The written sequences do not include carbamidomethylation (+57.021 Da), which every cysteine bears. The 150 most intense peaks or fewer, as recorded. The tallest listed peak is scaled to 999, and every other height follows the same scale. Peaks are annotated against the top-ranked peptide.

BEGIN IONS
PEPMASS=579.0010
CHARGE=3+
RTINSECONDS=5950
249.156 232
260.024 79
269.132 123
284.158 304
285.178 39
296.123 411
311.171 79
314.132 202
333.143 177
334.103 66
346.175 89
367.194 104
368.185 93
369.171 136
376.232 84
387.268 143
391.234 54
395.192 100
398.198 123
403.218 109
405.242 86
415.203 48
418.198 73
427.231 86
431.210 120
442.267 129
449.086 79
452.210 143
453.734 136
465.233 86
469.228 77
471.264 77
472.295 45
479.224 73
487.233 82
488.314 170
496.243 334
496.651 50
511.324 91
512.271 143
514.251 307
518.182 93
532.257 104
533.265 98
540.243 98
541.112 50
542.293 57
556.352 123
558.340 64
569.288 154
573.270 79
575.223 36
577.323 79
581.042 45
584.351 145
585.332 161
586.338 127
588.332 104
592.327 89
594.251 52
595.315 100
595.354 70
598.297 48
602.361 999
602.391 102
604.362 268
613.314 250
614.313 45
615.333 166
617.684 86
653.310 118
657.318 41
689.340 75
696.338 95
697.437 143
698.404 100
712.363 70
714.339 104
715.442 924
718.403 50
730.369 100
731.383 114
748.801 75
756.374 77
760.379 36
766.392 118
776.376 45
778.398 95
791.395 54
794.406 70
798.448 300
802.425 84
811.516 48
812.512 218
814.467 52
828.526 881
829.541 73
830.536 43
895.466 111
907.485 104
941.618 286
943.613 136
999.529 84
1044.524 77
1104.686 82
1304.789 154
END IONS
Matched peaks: y3 at 387.268, a4 at 403.218, b4 at 431.210, int. LLNT at 442.267, int. TTVY at 465.233, y4 at 488.314, b5-H2O at 514.251, b5 at 532.257, y5-H2O at 584.351, y5-NH3 at 585.332, y5-NH3+i at 586.338, y5 at 602.361, b6-H2O at 613.314, b6-H2O+i at 614.313, y6-H2O at 697.437, y6-NH3 at 698.404, y6 at 715.442, a7 at 766.392, b7-H2O at 776.376, b7 at 794.406, y7-NH3 at 811.516, y7 at 828.526, b8 at 907.485, y8 at 941.618, y9 at 1104.686, y11 at 1304.789
Proposed peptides:
1. TVETTVYILLNTLVR, very strong
Mods: none; Chemical formula: C79H135N19O24; Mass error: -6.7 ppm; Share of listed intensity explained: 41%; Bonds covered: 9 of 14; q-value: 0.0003; From protein: Complement C5-like (LOC113080102, A0A6P6NJ04); Residues: 1258-1272; Residues the ladder does not order: T1-T4, L13-R15

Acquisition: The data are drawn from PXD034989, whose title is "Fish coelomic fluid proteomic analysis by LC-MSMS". Proteins were digested with trypsin. Analysis was carried out on timsTOF Pro.